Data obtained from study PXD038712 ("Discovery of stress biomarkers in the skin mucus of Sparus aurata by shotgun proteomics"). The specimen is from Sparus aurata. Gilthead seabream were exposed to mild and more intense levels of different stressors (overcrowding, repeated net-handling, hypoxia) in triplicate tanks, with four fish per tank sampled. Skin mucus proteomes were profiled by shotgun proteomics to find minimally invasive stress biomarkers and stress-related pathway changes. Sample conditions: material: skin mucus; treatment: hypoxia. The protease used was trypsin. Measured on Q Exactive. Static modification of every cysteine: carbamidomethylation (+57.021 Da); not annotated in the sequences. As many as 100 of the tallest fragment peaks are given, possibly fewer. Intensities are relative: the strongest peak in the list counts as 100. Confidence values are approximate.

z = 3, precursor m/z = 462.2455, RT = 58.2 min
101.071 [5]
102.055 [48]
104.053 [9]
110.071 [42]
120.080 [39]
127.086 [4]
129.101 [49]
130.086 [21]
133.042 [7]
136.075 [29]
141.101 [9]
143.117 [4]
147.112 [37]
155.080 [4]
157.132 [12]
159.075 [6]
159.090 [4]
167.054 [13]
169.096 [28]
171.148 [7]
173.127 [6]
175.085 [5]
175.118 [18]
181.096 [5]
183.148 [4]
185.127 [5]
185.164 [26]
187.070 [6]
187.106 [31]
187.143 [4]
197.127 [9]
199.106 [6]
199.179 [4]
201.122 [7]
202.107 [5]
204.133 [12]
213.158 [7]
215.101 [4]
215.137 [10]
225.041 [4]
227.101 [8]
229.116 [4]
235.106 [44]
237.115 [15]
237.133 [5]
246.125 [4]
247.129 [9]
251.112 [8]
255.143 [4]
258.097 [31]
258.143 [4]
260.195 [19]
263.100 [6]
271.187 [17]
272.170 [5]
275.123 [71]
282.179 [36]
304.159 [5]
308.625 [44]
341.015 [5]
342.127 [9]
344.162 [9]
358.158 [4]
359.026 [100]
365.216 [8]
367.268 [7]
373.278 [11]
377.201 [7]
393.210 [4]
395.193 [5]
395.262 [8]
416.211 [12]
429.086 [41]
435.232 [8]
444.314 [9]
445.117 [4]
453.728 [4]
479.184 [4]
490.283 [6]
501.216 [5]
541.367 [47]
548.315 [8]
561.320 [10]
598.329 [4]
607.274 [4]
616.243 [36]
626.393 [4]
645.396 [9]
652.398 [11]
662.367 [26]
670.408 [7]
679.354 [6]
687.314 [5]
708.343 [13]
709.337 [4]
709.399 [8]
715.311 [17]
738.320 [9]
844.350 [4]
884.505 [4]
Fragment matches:
- 147.112: y_1 +K
- 260.195: y_2 +L
- 373.278: y_3 +L
- 187.143: y_3^2+
- 444.314: y_4 +A
- 541.367: y_5 +P
- 271.187: y_5^2+
- 670.408: y_6 +E
- 884.505: y_8 +DV
- 275.123: b_2 +HH
- 501.216: b_4 +PE
- 251.112: b_4^2+
- 616.243: b_5 +D
- 308.625: b_5^2+
- 715.311: b_6 +V
- 358.158: b_6^2+
- 844.350: b_7 +E
- 129.101: y_1-18
- 130.086: y_1-17
- 652.398: y_6-18
- 247.129: a_2
- 687.314: a_6
- 282.179: internal PAL
- 342.127: internal PED
- 395.262: internal PALL
- 479.184: internal HPED
- 102.055: Imm-E
- 110.071: Imm-H
Best hit: HHPEDVEPALLK, probability 99%
Modifications: none | Calculated mass: 1383.7147 Da | Precursor error: +0.0 ppm | Share of listed intensity explained: 42% | Bonds covered: 9 of 11 | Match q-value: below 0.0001 | From protein: alcohol dehydrogenase (NADP(+)) (AKR1A1, A0A671UXD9) | Protein positions: 120-131 | Precursor neutral mass: 1383.715 Da